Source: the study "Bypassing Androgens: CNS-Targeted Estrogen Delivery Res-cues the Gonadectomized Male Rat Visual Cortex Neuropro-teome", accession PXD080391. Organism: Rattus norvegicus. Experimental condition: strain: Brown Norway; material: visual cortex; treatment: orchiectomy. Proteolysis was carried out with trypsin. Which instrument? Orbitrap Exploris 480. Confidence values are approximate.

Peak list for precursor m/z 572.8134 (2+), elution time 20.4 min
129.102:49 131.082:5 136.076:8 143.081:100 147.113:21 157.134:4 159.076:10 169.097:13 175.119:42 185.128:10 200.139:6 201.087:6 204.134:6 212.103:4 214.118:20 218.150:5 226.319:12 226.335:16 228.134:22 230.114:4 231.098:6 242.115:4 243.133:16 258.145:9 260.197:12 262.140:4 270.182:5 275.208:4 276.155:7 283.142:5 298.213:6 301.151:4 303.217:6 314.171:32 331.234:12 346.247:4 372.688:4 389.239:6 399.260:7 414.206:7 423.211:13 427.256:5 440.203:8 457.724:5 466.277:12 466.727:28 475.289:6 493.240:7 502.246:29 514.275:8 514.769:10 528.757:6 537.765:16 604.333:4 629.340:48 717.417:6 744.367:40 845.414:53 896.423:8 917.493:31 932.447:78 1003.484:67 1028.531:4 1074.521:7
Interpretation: VQAELEEAKK (fairly confident, 90%)
Modifications: none
Calculated mass: 1143.6136 Da
Error: -1.1 ppm
Share of listed intensity explained: 17%
Backbone bonds with an ion: 7 of 9
Source protein: Lamin B2 (Lmnb2, D3ZLC1)
Location: 120-129
Organism: Rattus norvegicus
Observed mass: 1143.612 Da
Assignments:
129.10,y1-18
147.11,y1
200.14,a2
228.13,b2
275.21,y2
346.25,y3
475.29,y4
514.28,y9-18^2
514.77,y9-17^2
604.33,y5
717.42,y6
917.49,y8
1028.53,y9-17
Probable second peptide in the scan: AAASTDYYKR/2 at m/z 573.28, with b2 143.08, y1 175.12, b3 214.12, b4 301.15, y2 303.22, y3 466.28, y4 629.34, y5 744.37, y6 845.41, y7 932.45, y8 1003.48, y9 1074.52